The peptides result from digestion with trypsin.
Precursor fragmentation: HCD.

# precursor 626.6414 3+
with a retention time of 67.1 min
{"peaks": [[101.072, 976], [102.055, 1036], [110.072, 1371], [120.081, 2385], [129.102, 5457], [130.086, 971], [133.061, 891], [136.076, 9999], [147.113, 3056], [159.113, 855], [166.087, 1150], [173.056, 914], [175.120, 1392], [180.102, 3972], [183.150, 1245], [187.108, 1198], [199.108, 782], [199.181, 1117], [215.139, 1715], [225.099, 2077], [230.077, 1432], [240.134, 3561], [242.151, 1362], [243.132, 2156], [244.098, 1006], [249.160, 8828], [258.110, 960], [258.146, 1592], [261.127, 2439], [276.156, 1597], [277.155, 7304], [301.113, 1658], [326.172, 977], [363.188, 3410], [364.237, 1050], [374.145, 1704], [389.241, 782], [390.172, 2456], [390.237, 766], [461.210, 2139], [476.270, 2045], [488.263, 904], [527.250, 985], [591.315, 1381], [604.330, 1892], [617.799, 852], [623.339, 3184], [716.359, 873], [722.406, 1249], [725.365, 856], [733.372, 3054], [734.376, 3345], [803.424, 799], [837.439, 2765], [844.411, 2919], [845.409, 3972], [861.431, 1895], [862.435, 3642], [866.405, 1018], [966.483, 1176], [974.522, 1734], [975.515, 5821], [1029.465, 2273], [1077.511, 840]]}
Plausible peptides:
- EKPLNSDQEDVFISEK, probability 99%
Modified residues: none
Formula: C81H128N20O31
Calculated mass: 1876.9054 Da
Share of listed intensity explained: 27%
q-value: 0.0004
Precursor neutral mass: 1876.902 Da
Order taken from the database: E1-K2, P3-Q8
Peak annotations:
101.072,imm. Q
102.055,a1
120.081,imm. F
129.102,y1-H2O
130.086,y1-NH3
147.113,y1
240.134,b2-H2O
258.146,b2
276.156,y2
326.172,b6-H2O(2+)
363.188,y3
476.270,y4
623.339,y5
722.406,y6
837.439,y7
866.405,b15(2+)
966.483,y8
1077.511,y9-NH3